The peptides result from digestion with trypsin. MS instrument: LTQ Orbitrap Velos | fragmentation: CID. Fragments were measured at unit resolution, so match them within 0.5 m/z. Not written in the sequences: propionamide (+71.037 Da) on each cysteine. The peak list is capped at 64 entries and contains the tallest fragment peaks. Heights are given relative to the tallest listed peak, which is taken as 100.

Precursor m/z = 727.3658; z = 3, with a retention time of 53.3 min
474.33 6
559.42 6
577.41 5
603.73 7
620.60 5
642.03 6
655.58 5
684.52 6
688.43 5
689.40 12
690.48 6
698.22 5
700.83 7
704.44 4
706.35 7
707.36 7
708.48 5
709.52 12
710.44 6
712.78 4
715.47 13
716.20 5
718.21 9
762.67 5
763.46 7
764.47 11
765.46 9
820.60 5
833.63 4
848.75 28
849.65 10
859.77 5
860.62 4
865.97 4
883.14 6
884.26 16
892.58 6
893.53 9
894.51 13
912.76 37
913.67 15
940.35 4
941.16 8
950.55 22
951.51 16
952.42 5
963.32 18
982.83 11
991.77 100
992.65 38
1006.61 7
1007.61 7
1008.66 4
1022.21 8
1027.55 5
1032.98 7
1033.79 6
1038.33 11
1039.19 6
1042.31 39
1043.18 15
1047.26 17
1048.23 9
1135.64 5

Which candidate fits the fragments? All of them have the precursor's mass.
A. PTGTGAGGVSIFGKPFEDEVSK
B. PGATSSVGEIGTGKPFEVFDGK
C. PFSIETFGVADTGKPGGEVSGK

The peptide is PTGTGAGGVSIFGKPFEDEVSK (A). b and y ions that find a matching peak: 13 for A, 4 for B and 1 for C.

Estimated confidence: very high
Peaks accounted for: y5+ 577.41, y6+ 706.35, y8+ 950.55, y10+ 1135.64, y11++ 642.03, y16++ 848.75, y17++ 884.26, y18++ 912.76, y19++ 963.32, y20++ 991.77, y21++ 1042.31, y8+ M+1 951.51